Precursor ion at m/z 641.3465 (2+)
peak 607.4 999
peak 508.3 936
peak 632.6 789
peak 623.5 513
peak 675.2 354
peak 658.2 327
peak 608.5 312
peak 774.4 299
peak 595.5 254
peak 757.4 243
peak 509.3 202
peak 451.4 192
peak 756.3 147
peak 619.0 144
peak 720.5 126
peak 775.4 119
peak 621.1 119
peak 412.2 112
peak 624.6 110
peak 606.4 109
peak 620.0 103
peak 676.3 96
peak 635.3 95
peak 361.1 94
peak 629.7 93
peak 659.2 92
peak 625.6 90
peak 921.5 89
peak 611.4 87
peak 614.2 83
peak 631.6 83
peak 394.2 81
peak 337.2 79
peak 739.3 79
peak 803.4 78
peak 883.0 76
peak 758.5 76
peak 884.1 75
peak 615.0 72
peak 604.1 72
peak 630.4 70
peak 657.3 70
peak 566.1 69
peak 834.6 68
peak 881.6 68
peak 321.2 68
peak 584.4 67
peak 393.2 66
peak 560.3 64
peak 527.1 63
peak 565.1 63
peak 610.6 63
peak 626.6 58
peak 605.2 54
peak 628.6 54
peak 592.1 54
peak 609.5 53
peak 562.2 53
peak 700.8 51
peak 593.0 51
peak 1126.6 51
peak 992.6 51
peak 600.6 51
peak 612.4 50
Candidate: C[Carbamidomethyl]EASNIVGK[TMTpro]
Reliability: 0.99
Competing matches: nothing close
PTMs: carbamidomethylation on C1 and a TMTpro tag on K9 | Share of listed intensity explained: 61% | Protein: Cell adhesion molecule 1 (CADM1, Q9BY67) | Position in protein: 313-321 | Organism: Homo sapiens | Precursor neutral mass: 1280.678 Da | Residues the ladder does not order: C1-E2
Fragment annotation:
607.4,y3
508.3,y2
632.6,parent-18^2
675.2,b6
658.2,b6-17
608.5,y3+i
774.4,b7
757.4,b7-17
509.3,y2+i
451.4,y1
756.3,b7-18
720.5,y4
775.4,b7+i
676.3,b6+i
361.1,b3
659.2,b6-17+i
921.5,y6
803.4,a8
758.5,b7-17+i
657.3,b6-18
834.6,y5
562.2,b5
992.6,y7

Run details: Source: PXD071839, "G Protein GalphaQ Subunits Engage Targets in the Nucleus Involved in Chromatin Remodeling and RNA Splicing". This sample is of Homo sapiens origin. Recorded for this sample: strain: HEK293A; material: cells; extract: streptavidin pulldown of biotinylated proteins; multiplexed conditions: Galphaq(Q209L)-TurboID, Galphaq(wild type)-TurboID, TurboID-CaaX control. The sample was digested using trypsin. Data were collected with CID fragmentation on Orbitrap Fusion. Fragment tolerance: 0.5 m/z.